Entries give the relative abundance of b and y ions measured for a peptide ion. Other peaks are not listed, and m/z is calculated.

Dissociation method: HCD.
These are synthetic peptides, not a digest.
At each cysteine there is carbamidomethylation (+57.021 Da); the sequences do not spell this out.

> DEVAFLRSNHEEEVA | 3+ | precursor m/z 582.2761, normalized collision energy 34
'189.123','13.0' [y(2)] '245.077','100.0' [b(2)] '344.145','17.0' [b(3)] '415.182','6.0' [b(4)] '562.251','1.0' [b(5)] '585.289','11.0' [b(10)²⁺] '592.289','30.0' [y(10)²⁺] '649.810','17.0' [b(11)²⁺] '665.823','3.0' [y(11)²⁺] '675.335','1.0' [b(6)]
'701.341','9.0' [y(12)²⁺] '714.331','26.0' [b(12)²⁺] '750.876','8.0' [y(13)²⁺] '778.852','32.0' [b(13)²⁺] '831.436','2.0' [b(7)] '1032.511','4.0' [b(9)] '1169.570','2.0' [b(10)] '1183.570','1.0' [y(10)]

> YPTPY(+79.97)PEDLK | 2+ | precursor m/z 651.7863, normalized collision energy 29
'147.113','22.0' [y(1)] '260.197','63.0' [y(2)] '261.123','31.0' [b(2)] '362.171','31.0' [b(3)] '375.224','6.0' [y(3)] '471.204','71.0' [y(7)²⁺] '521.728','37.0' [y(8)²⁺] '570.255','62.0' [y(9)²⁺] '601.319','23.0' [y(5)] '702.253','7.0' [b(5)]
'844.349','9.0' [y(6)] '928.349','2.0' [b(7)] '941.402','100.0' [y(7)] '1042.449','53.0' [y(8)] '1043.376','40.0' [b(8)] '1139.502','8.0' [y(9)] '1156.460','7.0' [b(9)]

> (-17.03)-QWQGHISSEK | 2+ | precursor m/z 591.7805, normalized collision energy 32
'147.113','100.0' [y(1)] '276.155','14.0' [y(2)] '298.119','34.0' [b(2)] '350.685','10.0' [y(6)²⁺] '363.187','23.0' [y(3)] '379.196','8.0' [y(7)²⁺] '426.177','19.0' [b(3)] '443.225','14.0' [y(8)²⁺] '450.219','95.0' [y(4)] '483.199','5.0' [b(4)]
'563.304','51.0' [y(5)] '620.258','83.0' [b(5)] '700.362','25.0' [y(6)] '733.342','40.0' [b(6)] '757.384','67.0' [y(7)] '820.374','18.0' [b(7)] '885.442','10.0' [y(8)] '1036.448','20.0' [b(9)]

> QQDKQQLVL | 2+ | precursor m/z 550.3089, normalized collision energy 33
'132.102','68.3' [y(1)] '231.170','100.0' [y(2)] '257.124','48.8' [b(2)] '314.656','48.8' [b(5)²⁺] '372.151','21.9' [b(3)] '378.685','39.0' [b(6)²⁺] '435.227','41.5' [b(7)²⁺] '484.762','7.3' [b(8)²⁺] '500.246','36.6' [b(4)] '628.305','70.8' [b(5)]
'756.363','56.1' [b(6)] '843.493','19.5' [y(7)] '869.448','51.2' [b(7)]

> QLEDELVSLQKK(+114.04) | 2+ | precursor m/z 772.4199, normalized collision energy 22
'242.150','20.0' [b(2)] '261.156','29.0' [y(1)] '371.193','9.0' [b(3)] '389.251','23.0' [y(2)] '486.219','6.0' [b(4)] '517.309','22.0' [y(3)] '615.262','8.0' [b(5)] '630.393','18.0' [y(4)] '651.849','7.0' [y(10)²⁺] '708.391','4.0' [y(11)²⁺]
'717.425','100.0' [y(5)] '728.346','17.0' [b(6)] '816.494','46.0' [y(6)] '827.415','21.0' [b(7)] '914.447','4.0' [b(8)] '929.578','19.0' [y(7)] '1058.620','10.0' [y(8)] '1155.589','7.0' [b(10)] '1173.647','13.0' [y(9)] '1283.684','7.0' [b(11)]
'1302.690','21.0' [y(10)]

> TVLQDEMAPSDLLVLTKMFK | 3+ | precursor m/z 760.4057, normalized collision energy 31
'147.113','13.0' [y(1)] '201.123','100.0' [b(2)] '294.181','11.0' [y(2)] '314.207','17.0' [b(3)] '425.222','9.0' [y(3)] '433.762','4.0' [y(7)²⁺] '442.266','1.0' [b(4)] '546.846','2.0' [y(9)²⁺] '553.317','10.0' [y(4)] '557.293','3.0' [b(5)]
'647.876','1.0' [y(11)²⁺] '654.364','22.0' [y(5)] '696.402','72.0' [y(12)²⁺] '731.921','38.0' [y(13)²⁺] '767.448','32.0' [y(6)] '797.441','14.0' [y(14)²⁺] '861.962','9.0' [y(15)²⁺] '866.517','29.0' [y(7)] '888.413','6.0' [b(8)] '919.476','34.0' [y(16)²⁺]
'927.998','11.0' [b(17)²⁺] '979.601','13.0' [y(8)] '983.505','17.0' [y(17)²⁺] '1040.047','15.0' [y(18)²⁺] '1092.685','6.0' [y(9)] '1207.712','3.0' [y(10)] '1294.744','7.0' [y(11)] '1391.797','57.0' [y(12)] '1462.834','12.0' [y(13)]

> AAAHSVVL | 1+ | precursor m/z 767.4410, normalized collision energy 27
'351.178','49.0' [b(4)] '438.210','58.0' [b(5)] '537.278','100.0' [b(6)] '554.330','22.0' [y(5)] '625.367','8.0' [y(6)] '636.346','99.0' [b(7)]

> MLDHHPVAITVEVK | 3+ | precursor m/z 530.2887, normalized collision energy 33
'147.113','73.0' [y(1)] '245.132','24.0' [b(2)] '246.181','100.0' [y(2)] '288.174','4.0' [y(5)²⁺] '317.642','11.0' [b(5)²⁺] '344.716','3.0' [y(6)²⁺] '360.159','8.0' [b(3)] '366.168','34.0' [b(6)²⁺] '375.224','21.0' [y(3)] '415.703','42.0' [b(7)²⁺]
'451.221','63.0' [b(8)²⁺] '474.292','20.0' [y(4)] '478.295','39.0' [y(9)²⁺] '497.218','20.0' [b(4)] '507.763','23.0' [b(9)²⁺] '546.824','34.0' [y(10)²⁺] '558.287','34.0' [b(10)²⁺] '575.340','55.0' [y(5)] '607.821','5.0' [b(11)²⁺] '615.354','29.0' [y(11)²⁺]
'634.277','72.0' [b(5)] '672.342','10.0' [b(12)²⁺] '672.867','41.0' [y(12)²⁺] '688.424','29.0' [y(6)] '721.877','1.0' [b(13)²⁺] '729.409','42.0' [y(13)²⁺] '731.329','3.0' [b(6)] '759.461','88.0' [y(7)] '830.398','6.0' [b(7)] '858.529','16.0' [y(8)]
'901.435','13.0' [b(8)] '955.582','85.0' [y(9)] '1014.519','6.0' [b(9)] '1092.641','10.0' [y(10)] '1115.567','3.0' [b(10)] '1214.635','2.0' [b(11)] '1343.678','3.0' [b(12)]

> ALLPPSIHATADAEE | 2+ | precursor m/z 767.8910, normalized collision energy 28
'148.060','13.0' [y(1)] '185.128','47.0' [b(2)] '277.103','7.0' [y(2)] '298.213','17.0' [b(3)] '348.140','3.0' [y(3)] '395.265','1.0' [b(4)] '463.167','2.0' [y(4)] '534.204','1.0' [y(5)] '570.762','2.0' [y(11)²⁺] '619.288','100.0' [y(12)²⁺]
'635.252','3.0' [y(6)] '675.830','10.0' [y(13)²⁺] '706.289','2.0' [y(7)] '843.348','4.0' [y(8)] '1043.464','2.0' [y(10)] '1140.517','17.0' [y(11)] '1187.642','2.0' [b(12)] '1237.570','71.0' [y(12)] '1258.679','5.0' [b(13)] '1350.654','3.0' [y(13)]
'1387.722','1.0' [b(14)]

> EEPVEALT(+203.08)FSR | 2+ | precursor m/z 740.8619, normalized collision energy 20
'259.092','19.0' [b(2)] '262.151','3.0' [y(2)] '409.219','7.0' [y(3)] '455.214','4.0' [b(4)] '584.256','5.0' [b(5)] '611.819','100.0' [y(9)²⁺] '655.293','4.0' [b(6)] '713.346','9.0' [y(4)] '768.377','5.0' [b(7)] '826.430','7.0' [y(5)]
'897.468','10.0' [y(6)] '1026.510','10.0' [y(7)] '1125.579','3.0' [y(8)] '1222.631','16.0' [y(9)]

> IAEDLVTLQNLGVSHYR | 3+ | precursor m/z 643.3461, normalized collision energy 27
'175.119','8.0' [y(1)] '185.128','89.0' [b(2)] '238.124','1.0' [y(3)²⁺] '281.640','2.0' [y(4)²⁺] '314.171','14.0' [b(3)] '331.174','2.0' [y(5)²⁺] '338.182','13.0' [y(2)] '359.685','6.0' [y(6)²⁺] '416.227','3.0' [y(7)²⁺] '429.198','38.0' [b(4)]
'473.249','7.0' [y(8)²⁺] '475.241','11.0' [y(3)] '537.278','19.0' [y(9)²⁺] '542.282','13.0' [b(5)] '562.273','42.0' [y(4)] '593.820','26.0' [y(10)²⁺] '641.350','10.0' [b(6)] '644.344','100.0' [y(11)²⁺] '661.342','11.0' [y(5)] '693.878','76.0' [y(12)²⁺]
'718.363','78.0' [y(6)] '742.398','8.0' [b(7)] '750.420','30.0' [y(13)²⁺] '807.934','42.0' [y(14)²⁺] '831.447','20.0' [y(7)] '855.482','3.0' [b(8)] '872.455','97.0' [y(15)²⁺] '907.973','76.0' [y(16)²⁺] '945.490','36.0' [y(8)] '983.541','2.0' [b(9)]
'1073.549','29.0' [y(9)] '1097.584','3.0' [b(10)] '1186.633','13.0' [y(10)] '1287.680','23.0' [y(11)] '1386.749','3.0' [y(12)]